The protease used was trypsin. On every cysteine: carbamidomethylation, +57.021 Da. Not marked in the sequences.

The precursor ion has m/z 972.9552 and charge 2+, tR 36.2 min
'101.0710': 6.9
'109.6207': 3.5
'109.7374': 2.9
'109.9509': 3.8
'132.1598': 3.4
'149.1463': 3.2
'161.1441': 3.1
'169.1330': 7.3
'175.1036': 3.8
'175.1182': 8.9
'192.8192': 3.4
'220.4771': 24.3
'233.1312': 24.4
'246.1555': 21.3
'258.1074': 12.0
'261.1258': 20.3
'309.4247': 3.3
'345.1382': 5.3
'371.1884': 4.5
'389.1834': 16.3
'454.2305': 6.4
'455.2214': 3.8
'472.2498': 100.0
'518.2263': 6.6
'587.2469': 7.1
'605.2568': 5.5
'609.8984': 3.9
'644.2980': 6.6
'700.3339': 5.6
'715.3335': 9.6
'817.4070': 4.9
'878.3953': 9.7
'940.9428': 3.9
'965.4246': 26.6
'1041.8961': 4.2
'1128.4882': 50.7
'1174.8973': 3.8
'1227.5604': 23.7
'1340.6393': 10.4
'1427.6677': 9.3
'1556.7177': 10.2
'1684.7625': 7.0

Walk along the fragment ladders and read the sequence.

The precursor sits at m/z 972.9552 with charge 2+, so the neutral mass is 1943.896 Da.

y ions read from the C-terminal end; the starting point is water plus a proton (19.018):
y1 175.1182: +156.1004 = R
y2 246.1555: +71.0373 = A
y4 472.2498: +226.0943 = a gap that may be E + P (this step gives no order)
y6 644.2980: +172.0482 = a gap that may be D + G (this step gives no order)
y7 715.3335: +71.0355 = A
y8 878.3953: +163.0618 = Y
y9 965.4246: +87.0293 = S
y10 1128.4882: +163.0636 = Y
y11 1227.5604: +99.0722 = V
y12 1340.6393: +113.0789 = L/I
y13 1427.6677: +87.0284 = S
y14 1556.7177: +129.0500 = E
y15 1684.7625: +128.0448 = Q
Gap between the last y ion and the whole peptide (MH+): 260.14 = a gap that may be F + L/I (this step gives no order)

b series from the N-terminal end, starting value H+ (1.007):
b2 261.1258: +260.1185 = a gap that may be L/I + M(+15.99), or P + Y (this step gives no order)
b3 389.1834: +128.0576 = Q
b4 518.2263: +129.0429 = E
b5 605.2568: +87.0305 = S
b7 817.4070: +212.1502 = a gap that may be L/I + V (this step gives no order)

Result: [260.1185]QESLVYSYA[172.0482][226.0943]AR, incomplete where a mass is shown. L stands for leucine or isoleucine, which have the same mass.

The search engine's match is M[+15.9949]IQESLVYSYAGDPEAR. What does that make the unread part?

M[+15.9949]I accounts for the 260.1185 gap (calc. 260.119).
GD accounts for the 172.0482 gap (calc. 172.048).
PE accounts for the 226.0943 gap (calc. 226.095).
The whole peptide comes to 1943.893 Da, against 1943.896 measured.

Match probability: 99%
Peak assignments: 472.2498 = y4; 1128.4882 = y10; 965.4246 = y9; 233.1312 = a2; 1227.5604 = y11; 246.1555 = y2; 261.1258 = b2; 389.1834 = b3; 258.1074 = int. QE; 1340.6393 = y12; 1556.7177 = y14; 878.3953 = y8; 715.3335 = y7; 1427.6677 = y13; 175.1182 = y1; 587.2469 = b5-H2O; 1684.7625 = y15; 101.0710 = imm Q; 644.2980 = y6; 518.2263 = b4; 454.2305 = b4-CH4SO; 700.3339 = b6-H2O; 605.2568 = b5; 345.1382 = int. QES; 817.4070 = b7; 371.1884 = int. IQE; 455.2214 = y4-NH3